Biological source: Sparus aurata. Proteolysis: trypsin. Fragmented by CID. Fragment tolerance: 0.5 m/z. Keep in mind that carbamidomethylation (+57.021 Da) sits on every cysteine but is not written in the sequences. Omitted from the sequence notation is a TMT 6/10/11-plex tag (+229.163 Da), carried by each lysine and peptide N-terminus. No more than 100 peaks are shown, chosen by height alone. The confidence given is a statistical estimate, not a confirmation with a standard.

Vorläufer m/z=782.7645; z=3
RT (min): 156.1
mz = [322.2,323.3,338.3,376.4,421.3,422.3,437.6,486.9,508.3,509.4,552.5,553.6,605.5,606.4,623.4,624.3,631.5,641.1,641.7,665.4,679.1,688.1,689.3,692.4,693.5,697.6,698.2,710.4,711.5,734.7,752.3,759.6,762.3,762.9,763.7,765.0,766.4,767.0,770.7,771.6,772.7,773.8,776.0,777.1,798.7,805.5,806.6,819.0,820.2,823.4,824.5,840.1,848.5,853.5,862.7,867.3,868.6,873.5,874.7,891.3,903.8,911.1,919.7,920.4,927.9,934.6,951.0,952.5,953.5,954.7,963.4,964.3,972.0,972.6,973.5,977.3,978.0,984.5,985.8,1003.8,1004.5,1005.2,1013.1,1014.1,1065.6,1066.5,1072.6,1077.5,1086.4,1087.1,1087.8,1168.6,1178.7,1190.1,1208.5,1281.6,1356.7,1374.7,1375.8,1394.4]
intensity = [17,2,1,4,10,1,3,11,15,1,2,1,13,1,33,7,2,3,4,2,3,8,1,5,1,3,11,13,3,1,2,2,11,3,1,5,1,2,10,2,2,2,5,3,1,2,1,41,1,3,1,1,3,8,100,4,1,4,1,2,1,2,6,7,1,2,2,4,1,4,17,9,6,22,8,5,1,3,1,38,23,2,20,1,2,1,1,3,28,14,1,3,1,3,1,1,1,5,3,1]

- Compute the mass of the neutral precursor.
  The calculation (m/z − 1.00728) × 3 returns 2345.272 Da.

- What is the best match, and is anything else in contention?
  ASGSVQGGVPVLLELSDSVFR (confident)

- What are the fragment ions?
  322.2 y2 | 421.3 y3 | 422.3 y3 13C | 486.9 b9^2 | 508.3 y4 | 509.4 y4 13C | 623.4 y5 | 624.3 y5 13C | 688.1 y12^2 | 692.4 y6-H2O | 693.5 y6-H2O 13C | 698.2 b13^2 | 710.4 y6 | 711.5 y6 13C | 759.6 b6 | 762.3 b14^2 | 805.5 y7-H2O | 806.6 y7-H2O 13C | 819.0 b15^2 | 823.4 y7 | 824.5 y7 13C | 853.5 b16-H2O^2 | 862.7 b16^2 | 873.5 b8 | 874.7 b8 13C | 952.5 y8 | 953.5 y8 13C | 963.4 b18^2 | 972.6 b9 | 973.5 b9 13C | 1003.8 b19-H2O^2 | 1013.1 b19^2 | 1065.6 y9 | 1066.5 y9 13C | 1086.4 b20^2 | 1168.6 b11 | 1374.7 y12 | 1375.8 y12 13C

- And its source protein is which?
  D-3-phosphoglycerate dehydrogenase (PHGDH, A0A671YUI3), residues 432 to 452.

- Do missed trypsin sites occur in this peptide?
  There are none.

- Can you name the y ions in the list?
  y2, y3, y4, y5, y6, y7, y8, y9 and y12.

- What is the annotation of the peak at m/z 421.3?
  That peak, m/z 421.3, is y3: the last 3 residues (VFR), charge 1+.